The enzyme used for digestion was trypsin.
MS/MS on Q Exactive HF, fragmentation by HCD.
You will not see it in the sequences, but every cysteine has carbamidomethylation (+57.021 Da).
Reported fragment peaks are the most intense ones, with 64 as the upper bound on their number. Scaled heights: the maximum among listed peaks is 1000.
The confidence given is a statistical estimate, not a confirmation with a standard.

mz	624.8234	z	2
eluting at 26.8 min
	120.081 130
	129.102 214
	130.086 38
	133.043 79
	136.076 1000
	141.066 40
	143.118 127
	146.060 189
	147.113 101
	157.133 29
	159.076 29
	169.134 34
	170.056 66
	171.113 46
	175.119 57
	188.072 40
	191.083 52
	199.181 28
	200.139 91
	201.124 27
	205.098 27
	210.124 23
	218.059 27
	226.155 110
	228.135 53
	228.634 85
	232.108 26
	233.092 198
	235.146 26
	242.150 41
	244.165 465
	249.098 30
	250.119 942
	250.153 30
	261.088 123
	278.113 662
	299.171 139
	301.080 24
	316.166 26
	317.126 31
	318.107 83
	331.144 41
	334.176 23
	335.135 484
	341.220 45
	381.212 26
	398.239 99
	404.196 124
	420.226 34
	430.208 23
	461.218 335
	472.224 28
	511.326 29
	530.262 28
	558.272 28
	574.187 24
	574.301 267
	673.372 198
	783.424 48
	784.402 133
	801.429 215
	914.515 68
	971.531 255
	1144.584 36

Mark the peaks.
147.11,y1
244.17,y2
404.20,y3
461.22,y4
574.30,y5
673.37,y6
801.43,y7
914.52,y8
971.53,y9
278.11,b2
335.14,b3
129.10,y1-H2O
130.09,y1-NH3
226.16,y2-H2O
784.40,y7-NH3
261.09,b2-NH3
317.13,b3-H2O
318.11,b3-NH3
430.21,b4-H2O
558.27,b5-H2O
250.12,a2
143.12,int GI-CO
171.11,int GI
200.14,int QV-CO
218.06,int GC
228.14,int QV
242.15,int IQ
299.17,int GIQ
331.14,int IGC
334.18,int YGI
341.22,int IQV
398.24,int GIQV
133.04,immonium C(cam)
136.08,immonium Y

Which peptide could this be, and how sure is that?
NYGIQVIGCPK
Confidence: 0.99

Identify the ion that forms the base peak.
At m/z 136.076 the ion is immonium Y, which denotes the immonium ion of tyrosine.

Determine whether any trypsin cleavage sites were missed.
Count: 0.

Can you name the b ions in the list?
b2 and b3.

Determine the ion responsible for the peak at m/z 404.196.
That peak, m/z 404.196, is y3: the last 3 residues (CPK), charge 1+.